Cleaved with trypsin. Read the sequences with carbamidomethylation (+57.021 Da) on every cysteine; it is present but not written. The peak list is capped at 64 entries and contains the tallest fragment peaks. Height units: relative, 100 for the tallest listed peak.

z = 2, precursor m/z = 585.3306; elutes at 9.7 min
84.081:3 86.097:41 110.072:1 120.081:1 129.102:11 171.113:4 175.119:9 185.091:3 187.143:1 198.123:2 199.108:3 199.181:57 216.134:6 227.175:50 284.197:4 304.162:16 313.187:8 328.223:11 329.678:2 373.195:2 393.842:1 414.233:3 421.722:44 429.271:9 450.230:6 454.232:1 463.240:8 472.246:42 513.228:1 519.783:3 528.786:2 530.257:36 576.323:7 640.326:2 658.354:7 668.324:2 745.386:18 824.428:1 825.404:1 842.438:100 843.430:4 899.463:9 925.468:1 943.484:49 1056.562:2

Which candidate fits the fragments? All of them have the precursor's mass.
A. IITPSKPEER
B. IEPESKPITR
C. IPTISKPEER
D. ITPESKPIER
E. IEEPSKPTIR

Choice A (IITPSKPEER). In terms of matched b and y ions, the counts are 15 for A, 3 for B, 9 for C, 4 for D and 3 for E.

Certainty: 99%
Annotation: y7 = 842.438 | a2 = 199.181 | b2 = 227.175 | y8 = 943.484 | y7++ = 421.722 | y8++ = 472.246 | immonium L/I = 86.097 | y4 = 530.257 | y6 = 745.386 | y2 = 304.162 | b3 = 328.223 | y1 = 175.119 | y8-H2O++ = 463.240 | int PSK = 313.187 | y5 = 658.354 | parent-H2O++ = 576.323 | int SK = 216.134 | int TP-CO = 171.113 | y9-H2O++ = 519.783 | int TPSK = 414.233 | int TP = 199.108 | int PS = 185.091 | immonium K-NH3 = 84.081 | y9 = 1056.562 | y9++ = 528.786 | y6++ = 373.195 | y5++ = 329.678 | int SK-H2O = 198.123 | int PSKPEE = 668.324 | y8-H2O = 925.468 | y7-NH3 = 825.404 | y7-H2O = 824.428 | y4-NH3 = 513.228